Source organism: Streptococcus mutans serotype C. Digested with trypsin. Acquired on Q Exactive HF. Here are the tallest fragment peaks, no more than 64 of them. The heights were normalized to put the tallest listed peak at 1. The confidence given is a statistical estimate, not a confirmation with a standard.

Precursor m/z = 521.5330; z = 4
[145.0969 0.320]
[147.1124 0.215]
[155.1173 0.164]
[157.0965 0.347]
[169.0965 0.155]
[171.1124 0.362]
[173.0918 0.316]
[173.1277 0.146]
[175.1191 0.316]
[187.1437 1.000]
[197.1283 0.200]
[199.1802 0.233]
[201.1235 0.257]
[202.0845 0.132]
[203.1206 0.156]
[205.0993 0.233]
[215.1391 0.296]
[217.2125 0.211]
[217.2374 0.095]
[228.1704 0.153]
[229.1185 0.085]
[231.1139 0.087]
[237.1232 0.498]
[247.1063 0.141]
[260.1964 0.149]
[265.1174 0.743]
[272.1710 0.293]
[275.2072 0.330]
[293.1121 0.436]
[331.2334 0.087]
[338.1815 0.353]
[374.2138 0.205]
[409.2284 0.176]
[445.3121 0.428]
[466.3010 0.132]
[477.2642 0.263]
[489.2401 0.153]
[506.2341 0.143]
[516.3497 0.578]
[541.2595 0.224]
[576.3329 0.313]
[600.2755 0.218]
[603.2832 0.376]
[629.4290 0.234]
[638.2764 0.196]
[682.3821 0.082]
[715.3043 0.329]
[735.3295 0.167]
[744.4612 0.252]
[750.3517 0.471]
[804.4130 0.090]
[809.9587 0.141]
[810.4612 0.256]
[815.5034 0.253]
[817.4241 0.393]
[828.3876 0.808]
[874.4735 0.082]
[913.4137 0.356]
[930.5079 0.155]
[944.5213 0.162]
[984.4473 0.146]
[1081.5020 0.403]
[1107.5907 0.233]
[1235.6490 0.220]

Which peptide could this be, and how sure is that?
{"ATYEAALKQYEADLAAVKK": 0.99}

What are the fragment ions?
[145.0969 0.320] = a(2)+
[147.1124 0.215] = y(1)+
[155.1173 0.164] = n/a
[157.0965 0.347] = n/a
[169.0965 0.155] = n/a
[171.1124 0.362] = n/a
[173.0918 0.316] = b(2)+
[173.1277 0.146] = n/a
[175.1191 0.316] = n/a
[187.1437 1.000] = n/a
[197.1283 0.200] = n/a
[199.1802 0.233] = n/a
[201.1235 0.257] = n/a
[202.0845 0.132] = n/a
[203.1206 0.156] = n/a
[205.0993 0.233] = n/a
[215.1391 0.296] = n/a
[217.2125 0.211] = n/a
[217.2374 0.095] = n/a
[228.1704 0.153] = n/a
[229.1185 0.085] = n/a
[231.1139 0.087] = n/a
[237.1232 0.498] = n/a
[247.1063 0.141] = n/a
[260.1964 0.149] = n/a
[265.1174 0.743] = n/a
[272.1710 0.293] = n/a
[275.2072 0.330] = y(2)+
[293.1121 0.436] = n/a
[331.2334 0.087] = n/a
[338.1815 0.353] = n/a
[374.2138 0.205] = n/a
[409.2284 0.176] = n/a
[445.3121 0.428] = y(4)+
[466.3010 0.132] = n/a
[477.2642 0.263] = n/a
[489.2401 0.153] = n/a
[506.2341 0.143] = n/a
[516.3497 0.578] = y(5)+
[541.2595 0.224] = n/a
[576.3329 0.313] = n/a
[600.2755 0.218] = n/a
[603.2832 0.376] = n/a
[629.4290 0.234] = y(6)+
[638.2764 0.196] = n/a
[682.3821 0.082] = y(12)++
[715.3043 0.329] = n/a
[735.3295 0.167] = n/a
[744.4612 0.252] = y(7)+
[750.3517 0.471] = n/a
[804.4130 0.090] = n/a
[809.9587 0.141] = y(15)++
[810.4612 0.256] = y(15)++ M+1
[815.5034 0.253] = y(8)+
[817.4241 0.393] = n/a
[828.3876 0.808] = n/a
[874.4735 0.082] = y(16)++
[913.4137 0.356] = n/a
[930.5079 0.155] = n/a
[944.5213 0.162] = n/a
[984.4473 0.146] = n/a
[1081.5020 0.403] = n/a
[1107.5907 0.233] = y(10)+
[1235.6490 0.220] = y(11)+

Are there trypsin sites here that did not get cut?
Cleavage did not occur after K8 and K18; the total is 2.

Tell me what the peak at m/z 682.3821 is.
That's y(12)++ at m/z 682.3821, in other words the last 12 residues (KQYEADLAAVKK), charge 2+.

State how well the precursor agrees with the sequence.
+1.5 ppm, based on a calculated m/z of 521.5322.

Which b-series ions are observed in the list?
b2.